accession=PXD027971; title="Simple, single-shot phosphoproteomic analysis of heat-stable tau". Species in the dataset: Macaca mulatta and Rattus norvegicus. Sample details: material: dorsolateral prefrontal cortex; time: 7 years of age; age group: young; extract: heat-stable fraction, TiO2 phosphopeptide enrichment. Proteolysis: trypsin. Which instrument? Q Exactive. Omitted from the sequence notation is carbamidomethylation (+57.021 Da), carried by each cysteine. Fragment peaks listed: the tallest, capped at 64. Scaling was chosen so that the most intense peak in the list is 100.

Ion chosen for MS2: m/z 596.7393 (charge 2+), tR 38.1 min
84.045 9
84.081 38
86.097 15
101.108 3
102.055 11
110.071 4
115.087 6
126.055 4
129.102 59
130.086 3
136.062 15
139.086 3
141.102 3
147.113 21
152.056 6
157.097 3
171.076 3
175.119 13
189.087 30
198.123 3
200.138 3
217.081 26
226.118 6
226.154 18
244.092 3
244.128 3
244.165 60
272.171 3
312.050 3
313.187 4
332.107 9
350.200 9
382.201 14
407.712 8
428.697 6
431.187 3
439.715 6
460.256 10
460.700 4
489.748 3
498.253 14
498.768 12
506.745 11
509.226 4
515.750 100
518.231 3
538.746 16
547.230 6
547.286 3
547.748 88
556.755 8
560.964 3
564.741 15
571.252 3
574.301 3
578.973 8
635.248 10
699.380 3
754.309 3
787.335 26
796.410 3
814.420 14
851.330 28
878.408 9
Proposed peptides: {"SEDM[Oxidation]RFS[Phospho]PK": 0.99}
Modified residues: oxidation on M4 and phosphorylation on S7
Calculated mass: 1191.4631 Da
Error: +0.8 ppm
Explained intensity: 55%
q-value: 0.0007
Observed mass: 1191.464 Da
Order not fixed by the main ion series: S1-E2, M4-R5, F6-S7
Marked peaks:
mz,ion
84.045,immonium E-H2O
84.081,immonium K-NH3
101.108,immonium K
102.055,immonium E
129.102,y1-H2O
130.086,y1-NH3
147.113,y1
189.087,a2
217.081,b2
226.154,y2-H2O
244.165,y2
313.187,y3-H3PO4
332.107,b3
382.201,y6-H3PO4++
431.187,y6++
439.715,y7-H3PO4++
460.256,y4-H3PO4
547.748,precursor-H3PO4++
564.741,precursor-CH4SO++
635.248,b5
851.330,b7-H3PO4